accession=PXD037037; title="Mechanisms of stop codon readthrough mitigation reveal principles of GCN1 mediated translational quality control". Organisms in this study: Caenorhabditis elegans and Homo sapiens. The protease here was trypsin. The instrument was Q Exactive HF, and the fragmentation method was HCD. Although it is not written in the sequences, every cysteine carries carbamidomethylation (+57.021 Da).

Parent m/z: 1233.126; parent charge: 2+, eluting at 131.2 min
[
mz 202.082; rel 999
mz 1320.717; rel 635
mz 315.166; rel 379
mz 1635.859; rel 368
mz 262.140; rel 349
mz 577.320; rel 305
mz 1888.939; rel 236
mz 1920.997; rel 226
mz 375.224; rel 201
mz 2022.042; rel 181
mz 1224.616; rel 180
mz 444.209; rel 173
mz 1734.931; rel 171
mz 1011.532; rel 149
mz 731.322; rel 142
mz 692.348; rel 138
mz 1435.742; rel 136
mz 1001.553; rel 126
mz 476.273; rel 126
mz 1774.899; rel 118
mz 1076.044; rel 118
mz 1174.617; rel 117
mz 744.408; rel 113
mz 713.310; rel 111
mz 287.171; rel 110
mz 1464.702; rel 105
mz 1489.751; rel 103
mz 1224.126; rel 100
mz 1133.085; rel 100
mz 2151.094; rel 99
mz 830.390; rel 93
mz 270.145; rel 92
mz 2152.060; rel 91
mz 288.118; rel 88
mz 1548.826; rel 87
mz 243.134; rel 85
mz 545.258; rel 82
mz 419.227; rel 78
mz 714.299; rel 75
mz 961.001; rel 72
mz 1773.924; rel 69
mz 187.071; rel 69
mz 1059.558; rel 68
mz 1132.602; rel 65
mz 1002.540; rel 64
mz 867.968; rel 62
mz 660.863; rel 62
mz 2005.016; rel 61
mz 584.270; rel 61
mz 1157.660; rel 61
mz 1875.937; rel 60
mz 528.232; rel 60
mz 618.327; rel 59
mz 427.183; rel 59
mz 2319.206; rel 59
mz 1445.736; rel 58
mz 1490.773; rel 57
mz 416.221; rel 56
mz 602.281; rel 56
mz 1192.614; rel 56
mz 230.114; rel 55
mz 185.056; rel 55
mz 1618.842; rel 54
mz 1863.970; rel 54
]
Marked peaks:
* 262.140 = y2 +DK
* 375.224 = y3 +L
* 476.273 = y4 +T
* 577.320 = y5 +T
* 692.348 = y6 +D
* 1001.553 = y9 +PVI
* 1157.660 = y10 +R
* 1320.717 = y11 +Y
* 660.863 = y11++
* 1435.742 = y12 +D
* 1548.826 = y13 +L
* 1635.859 = y14 +S
* 1734.931 = y15 +V
* 867.968 = y15++
* 1863.970 = y16 +E
* 1920.997 = y17 +G
* 961.001 = y17++
* 2022.042 = y18 +T
* 1011.532 = y18++
* 2151.094 = y19 +E
* 1076.044 = y19++
* 202.082 = b2 +SN
* 315.166 = b3 +I
* 444.209 = b4 +E
* 545.258 = b5 +T
* 602.281 = b6 +G
* 731.322 = b7 +E
* 830.390 = b8 +V
* 1464.702 = b13
* 1888.939 = b17
* 1618.842 = y14-NH3
* 2005.016 = y18-NH3
* 185.056 = b2-NH3
* 427.183 = b4-NH3
* 528.232 = b5-NH3
* 584.270 = b6-H2O
* 713.310 = b7-H2O
* 714.299 = b7-NH3
* 287.171 = a3
* 1224.126 = parent-H2O++
* 1224.616 = parent-NH3++
* 187.071 = GE internal
* 243.134 = IE internal
* 288.118 = ETG internal
Proposed sequence: SNIETGEVSLDYRPVIDTTLDK
Assignment confidence: 0.99
Lower-ranked matches: none close
Modified residues: none
Theoretical neutral mass: 2464.2333 Da
Share of listed intensity explained: 82%
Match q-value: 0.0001
From protein: Succinate dehydrogenase [ubiquinone] flavoprotein subunit, mitochondrial (sdha-1, Q09508)
Location: 612-633